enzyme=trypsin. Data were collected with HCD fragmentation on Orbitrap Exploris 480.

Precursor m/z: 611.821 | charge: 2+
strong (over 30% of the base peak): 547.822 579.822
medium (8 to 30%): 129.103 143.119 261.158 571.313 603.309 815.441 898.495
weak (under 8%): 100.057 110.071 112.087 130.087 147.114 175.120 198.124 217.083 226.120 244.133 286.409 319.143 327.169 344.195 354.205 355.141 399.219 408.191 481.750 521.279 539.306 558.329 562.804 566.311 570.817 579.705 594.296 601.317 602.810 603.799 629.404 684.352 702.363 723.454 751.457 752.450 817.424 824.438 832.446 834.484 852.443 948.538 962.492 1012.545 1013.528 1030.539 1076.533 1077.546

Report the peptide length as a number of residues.
It contains 10 residues.

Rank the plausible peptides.
RM[Oxidation]PSITLM[Oxidation]NK
Est. probability: 99%

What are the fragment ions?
[(147.114, "y1+"), (261.158, "y2+"), (408.191, "y3+"), (521.279, "y4+"), (601.317, "b5+"), (702.363, "b6+"), (815.441, "b7+"), (962.492, "b8+"), (481.750, "b8++"), (1076.533, "b9+"), (129.103, "y1-H2O+"), (130.087, "y1-NH3+"), (244.133, "y2-NH3+"), (344.195, "y3-CH4SO+"), (558.329, "y5-CH4SO+"), (684.352, "b6-H2O+"), (399.219, "b7-H2O++"), (579.822, "parent-CH4SO++"), (602.810, "parent-H2O++"), (603.309, "parent-NH3++"), (112.087, "imm R-NH3"), (1077.546, "b9+ isotope")]